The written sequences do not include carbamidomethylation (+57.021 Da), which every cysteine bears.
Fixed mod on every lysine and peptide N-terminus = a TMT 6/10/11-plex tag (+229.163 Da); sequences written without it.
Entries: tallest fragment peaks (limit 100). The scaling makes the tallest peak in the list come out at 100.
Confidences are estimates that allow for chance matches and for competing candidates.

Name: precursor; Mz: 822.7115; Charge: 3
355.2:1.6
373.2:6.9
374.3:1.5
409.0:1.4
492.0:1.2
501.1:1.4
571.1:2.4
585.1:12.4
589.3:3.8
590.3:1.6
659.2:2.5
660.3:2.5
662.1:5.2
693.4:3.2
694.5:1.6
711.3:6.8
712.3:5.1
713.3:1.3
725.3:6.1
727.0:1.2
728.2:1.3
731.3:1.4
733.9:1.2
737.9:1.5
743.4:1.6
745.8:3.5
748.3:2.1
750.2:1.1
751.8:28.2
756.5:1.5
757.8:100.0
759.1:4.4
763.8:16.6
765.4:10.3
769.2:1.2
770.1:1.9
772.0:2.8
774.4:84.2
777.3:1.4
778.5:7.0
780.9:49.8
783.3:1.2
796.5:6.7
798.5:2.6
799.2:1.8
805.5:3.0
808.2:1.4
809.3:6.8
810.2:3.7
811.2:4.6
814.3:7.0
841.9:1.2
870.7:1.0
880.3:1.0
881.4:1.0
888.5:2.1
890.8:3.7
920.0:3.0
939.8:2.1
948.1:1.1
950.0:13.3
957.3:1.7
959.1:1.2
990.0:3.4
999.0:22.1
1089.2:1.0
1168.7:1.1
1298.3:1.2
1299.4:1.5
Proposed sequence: TEEARPSPAPGPGT[Phospho]PTGT[Phospho]PTR (80%); or TEEARPSPAPGPGT[Phospho]PT[Phospho]GTPTR (15%)
The doubt is over which residue is modified.
Precursor neutral mass: 2465.113 Da
Annotated peaks (first sequence): 373.2 is y_3 | 809.3 is y_7 | 589.3 is b_3 | 585.1 is b_9(2+) | 662.1 is b_11(2+) | 711.3 is y_7-H3PO4 | 780.9 is b_14-H3PO4(2+) | 374.3 is y_3+i | 590.3 is b_3+i | 810.2 is y_7+i

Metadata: Organism of origin: Homo sapiens. Recorded for this sample: strain: HEK293T; material: cells; extract: phosphopeptide enrichment (Fe-NTA); fraction: 2. Proteins were digested with trypsin. Mass spectrometer Orbitrap Fusion Lumos, fragmentation CID. Fragment tolerance: 0.5 m/z.